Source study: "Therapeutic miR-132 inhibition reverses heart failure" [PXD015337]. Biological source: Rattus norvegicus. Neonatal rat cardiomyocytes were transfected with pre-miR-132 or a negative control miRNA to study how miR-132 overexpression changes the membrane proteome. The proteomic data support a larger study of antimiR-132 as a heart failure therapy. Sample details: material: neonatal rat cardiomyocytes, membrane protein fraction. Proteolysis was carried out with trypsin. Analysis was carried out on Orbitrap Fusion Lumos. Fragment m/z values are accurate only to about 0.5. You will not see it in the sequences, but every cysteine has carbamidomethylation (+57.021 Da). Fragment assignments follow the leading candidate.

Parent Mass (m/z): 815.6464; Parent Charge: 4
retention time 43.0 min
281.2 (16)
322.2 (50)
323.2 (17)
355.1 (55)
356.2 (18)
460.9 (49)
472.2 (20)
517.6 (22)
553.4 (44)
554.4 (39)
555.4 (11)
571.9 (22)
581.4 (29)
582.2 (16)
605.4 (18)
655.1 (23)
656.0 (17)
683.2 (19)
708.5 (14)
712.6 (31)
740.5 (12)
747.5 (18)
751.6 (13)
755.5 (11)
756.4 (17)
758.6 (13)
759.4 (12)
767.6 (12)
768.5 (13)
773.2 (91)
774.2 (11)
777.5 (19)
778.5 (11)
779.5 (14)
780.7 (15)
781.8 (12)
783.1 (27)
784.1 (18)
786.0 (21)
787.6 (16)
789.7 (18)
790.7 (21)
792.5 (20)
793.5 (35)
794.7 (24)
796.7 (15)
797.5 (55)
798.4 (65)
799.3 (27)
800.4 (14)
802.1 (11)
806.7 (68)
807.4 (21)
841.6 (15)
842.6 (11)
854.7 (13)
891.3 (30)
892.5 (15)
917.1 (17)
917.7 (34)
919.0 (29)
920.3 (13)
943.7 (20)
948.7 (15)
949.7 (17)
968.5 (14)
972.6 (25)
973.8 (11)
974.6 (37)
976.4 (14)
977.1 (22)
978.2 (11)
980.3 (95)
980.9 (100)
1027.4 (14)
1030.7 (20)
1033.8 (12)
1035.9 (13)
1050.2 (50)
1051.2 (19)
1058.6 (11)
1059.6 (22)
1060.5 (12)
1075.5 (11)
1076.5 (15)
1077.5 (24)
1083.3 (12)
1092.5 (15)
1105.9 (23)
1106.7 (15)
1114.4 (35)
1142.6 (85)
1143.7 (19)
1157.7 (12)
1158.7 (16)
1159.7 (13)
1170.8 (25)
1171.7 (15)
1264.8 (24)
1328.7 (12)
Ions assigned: 322.2 y2+ +FR | 605.4 y5+ +PAD | 1077.5 y9+ | 854.7 y15++ | 919.0 y16++ +E | 976.4 y17++ +D | 1050.2 y18++ +F | 1114.4 y19++ +Q | 1170.8 y20++ +I | 792.5 b7+ | 920.3 b8+ +Q | 460.9 b8++ | 517.6 b9++ +I | 581.4 b10++ +Q | 712.6 b12++ +FD | 841.6 b14++ +EE | 891.3 b15++ +V | 948.7 b16++ +D | 980.3 b26+++ | 1059.6 y9-H2O+ | 655.1 b11++ or b6+ | 1060.5 y9-H2O+ 13C
Likeliest peptide: VSSRPQHQIQFDEEVDSSLSQEKPADFR
Reliability: near certain, 99%
PTMs: none; Formula: C139H215N41O50; Backbone bonds with an ion: 13 of 27; Organism: Rattus norvegicus; Measured neutral mass: 3258.556 Da; Order not shown by the fragments: V1-H7, S17-L19, S20-K23, P24-D26, F27-R28